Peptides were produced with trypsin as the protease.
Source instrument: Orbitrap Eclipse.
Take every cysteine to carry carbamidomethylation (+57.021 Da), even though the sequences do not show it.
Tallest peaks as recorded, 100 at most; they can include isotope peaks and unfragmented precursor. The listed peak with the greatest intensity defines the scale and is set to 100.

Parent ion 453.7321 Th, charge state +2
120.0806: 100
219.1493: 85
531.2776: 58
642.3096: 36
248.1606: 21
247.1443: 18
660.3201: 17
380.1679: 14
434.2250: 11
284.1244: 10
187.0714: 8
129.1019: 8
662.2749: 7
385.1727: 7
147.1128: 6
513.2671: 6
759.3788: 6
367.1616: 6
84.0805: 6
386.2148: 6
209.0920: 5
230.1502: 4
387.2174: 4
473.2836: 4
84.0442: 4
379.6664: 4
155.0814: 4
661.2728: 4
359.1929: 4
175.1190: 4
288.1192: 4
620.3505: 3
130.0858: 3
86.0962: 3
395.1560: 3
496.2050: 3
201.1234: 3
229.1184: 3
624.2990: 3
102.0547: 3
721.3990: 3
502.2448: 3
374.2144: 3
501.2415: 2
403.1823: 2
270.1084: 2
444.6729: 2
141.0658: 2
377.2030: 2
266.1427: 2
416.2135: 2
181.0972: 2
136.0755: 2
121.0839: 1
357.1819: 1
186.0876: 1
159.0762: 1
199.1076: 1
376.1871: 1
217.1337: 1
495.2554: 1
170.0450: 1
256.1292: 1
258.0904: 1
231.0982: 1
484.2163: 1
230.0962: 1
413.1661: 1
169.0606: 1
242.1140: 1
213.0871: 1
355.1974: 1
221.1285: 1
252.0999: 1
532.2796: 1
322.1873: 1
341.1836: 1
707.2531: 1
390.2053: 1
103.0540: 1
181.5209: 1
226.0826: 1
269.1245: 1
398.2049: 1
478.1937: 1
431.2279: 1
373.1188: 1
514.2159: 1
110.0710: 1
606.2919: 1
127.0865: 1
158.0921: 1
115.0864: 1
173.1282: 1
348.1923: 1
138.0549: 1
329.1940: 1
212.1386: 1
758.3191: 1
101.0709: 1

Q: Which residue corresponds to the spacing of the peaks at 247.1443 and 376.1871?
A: With a residue mass of 129.0426, glutamate (E) matches the gap of 129.0428.

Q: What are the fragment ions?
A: 120.0806 -> F immonium, 219.1493 -> a2, 531.2776 -> y5, 642.3096 -> y6-H2O, 248.1606 -> y2, 247.1443 -> b2, 660.3201 -> y6, 434.2250 -> y4, 284.1244 -> EPG internal, 187.0714 -> GE internal, 129.1019 -> y1-H2O, 385.1727 -> PGET internal, 147.1128 -> y1, 513.2671 -> y5-H2O, 84.0805 -> K-NH3 immonium, 230.1502 -> y2-H2O, 84.0442 -> E-H2O immonium, 155.0814 -> PG internal, 359.1929 -> y3-H2O, 288.1192 -> GET internal, 130.0858 -> y1-NH3, 201.1234 -> VE-CO internal, 229.1184 -> VE internal, 102.0547 -> E immonium, 270.1084 -> GET-H2O internal, 377.2030 -> y3, 266.1427 -> y5++, 416.2135 -> y4-H2O, 121.0839 -> F immonium isotope, 159.0762 -> GE-CO internal, 376.1871 -> b3, 231.0982 -> ET internal, 413.1661 -> EPGE internal, 169.0606 -> GE-H2O internal, 213.0871 -> ET-H2O internal, 532.2796 -> y5 isotope, 127.0865 -> PG-CO internal, 348.1923 -> a3

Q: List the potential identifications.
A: FVEPGETK (confidence 0.99)

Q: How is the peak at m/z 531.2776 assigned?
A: Ion: y5. m/z: 531.2776. Corresponds to the last 5 residues (PGETK), charge 1+.

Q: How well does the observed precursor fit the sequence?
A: Calculated m/z 453.7320 implies an error of +0.2 ppm.

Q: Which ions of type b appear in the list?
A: b2 and b3.